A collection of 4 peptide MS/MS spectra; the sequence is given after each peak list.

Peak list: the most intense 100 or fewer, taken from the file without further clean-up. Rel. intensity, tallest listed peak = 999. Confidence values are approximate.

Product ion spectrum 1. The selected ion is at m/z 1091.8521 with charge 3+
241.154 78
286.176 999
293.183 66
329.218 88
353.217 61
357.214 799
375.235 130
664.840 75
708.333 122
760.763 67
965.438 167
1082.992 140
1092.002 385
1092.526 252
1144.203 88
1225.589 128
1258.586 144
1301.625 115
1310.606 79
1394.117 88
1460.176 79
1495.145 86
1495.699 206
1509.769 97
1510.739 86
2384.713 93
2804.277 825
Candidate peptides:
1) SVVAIDSSGNMMVDETKGVQFIQESMDSIR (confidence 0.90)
Cleavages seen: 7 of 29
Measured neutral mass: 3272.534 Da
Order not fixed by the main ion series: S1-V3, D6-Q20, F21-I22, Q23-E24, S25-D27, S28-R30
Peak assignments:
- 375.24: y3
- 708.33: y6
- 965.44: y8
- 1225.59: y10
- 2804.28: y25
- 286.18: b3
- 357.21: b4
- 1394.12: y25-NH3²⁺
- 329.22: a4

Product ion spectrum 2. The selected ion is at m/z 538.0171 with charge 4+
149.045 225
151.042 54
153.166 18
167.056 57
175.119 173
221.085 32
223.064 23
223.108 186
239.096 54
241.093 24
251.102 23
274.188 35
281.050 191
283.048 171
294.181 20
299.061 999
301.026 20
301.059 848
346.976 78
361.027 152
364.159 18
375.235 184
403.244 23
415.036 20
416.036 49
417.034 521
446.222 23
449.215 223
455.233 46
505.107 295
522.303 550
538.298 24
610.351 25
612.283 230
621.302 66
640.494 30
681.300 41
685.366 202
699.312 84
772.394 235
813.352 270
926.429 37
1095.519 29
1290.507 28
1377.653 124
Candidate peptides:
1) REYYSNIKGEHSYFTVR (confidence 0.99)
Cleavages seen: 13 of 16
Measured neutral mass: 2148.039 Da
Order not fixed by the main ion series: R1-Y3, G9-E10
Peak assignments:
- 175.12: y1
- 274.19: y2
- 375.24: y3
- 522.30: y4
- 685.37: y5
- 772.39: y6
- 455.23: y7²⁺
- 1095.52: y9
- 449.22: b3
- 612.28: b4
- 699.31: b5
- 813.35: b6
- 926.43: b7
- 1377.65: b11
- 446.22: y7-H2O²⁺
- 681.30: b5-H2O

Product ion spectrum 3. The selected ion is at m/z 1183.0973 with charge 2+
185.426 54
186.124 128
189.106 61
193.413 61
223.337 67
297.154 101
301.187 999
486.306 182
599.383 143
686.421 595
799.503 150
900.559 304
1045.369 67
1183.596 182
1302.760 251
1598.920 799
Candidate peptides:
1) YTDNGESPAQTSTITISIGKPGK (confidence 0.90)
Cleavages seen: 8 of 22
Measured neutral mass: 2364.180 Da
Order not fixed by the main ion series: Y1-S7, P8-Q10, T11-I14, G19-K20, P21-K23
Peak assignments:
- 301.19: y3
- 486.31: y5
- 599.38: y6
- 686.42: y7
- 799.50: y8
- 900.56: y9
- 1302.76: y13
- 1598.92: y16
- 186.12: y2-H2O
- 297.15: int. PAQ

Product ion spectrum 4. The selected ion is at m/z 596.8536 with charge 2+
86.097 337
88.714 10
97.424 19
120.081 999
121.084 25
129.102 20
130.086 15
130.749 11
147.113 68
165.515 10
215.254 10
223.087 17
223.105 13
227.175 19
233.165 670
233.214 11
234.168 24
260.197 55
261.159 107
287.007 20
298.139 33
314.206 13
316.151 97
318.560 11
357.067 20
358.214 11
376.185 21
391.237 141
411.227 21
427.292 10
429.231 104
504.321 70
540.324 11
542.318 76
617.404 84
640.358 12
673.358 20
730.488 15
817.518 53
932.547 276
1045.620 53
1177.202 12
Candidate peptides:
1) FLDSILIMLK (confidence 0.99)
Cleavages seen: 8 of 9
Measured neutral mass: 1191.693 Da
Order not fixed by the main ion series: F1-L2
Peak assignments:
- 147.11: y1
- 260.20: y2
- 391.24: y3
- 504.32: y4
- 617.40: y5
- 730.49: y6
- 817.52: y7
- 932.55: y8
- 261.16: b2
- 376.19: b3
- 129.10: y1-H2O
- 130.09: y1-NH3
- 233.17: a2
- 227.18: int. IL
- 298.14: int. LDS-H2O
- 314.21: int. SIL
- 316.15: int. LDS
- 358.21: int. LIM
- 427.29: int. SILI
- 429.23: int. LDSI
- 86.10: imm L/I
- 120.08: imm F
- 121.08: imm F iso1
- 234.17: a2 iso1

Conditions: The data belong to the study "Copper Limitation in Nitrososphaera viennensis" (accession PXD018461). Species of origin: Nitrososphaera viennensis EN76. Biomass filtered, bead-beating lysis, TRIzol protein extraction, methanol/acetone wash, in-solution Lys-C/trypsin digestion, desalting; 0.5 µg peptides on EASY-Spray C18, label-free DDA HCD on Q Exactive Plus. The digestion used trypsin. Data were collected on Q Exactive Plus. These are deconvoluted peaks, so an ion of higher charge, the precursor included, can appear at its 1+ m/z.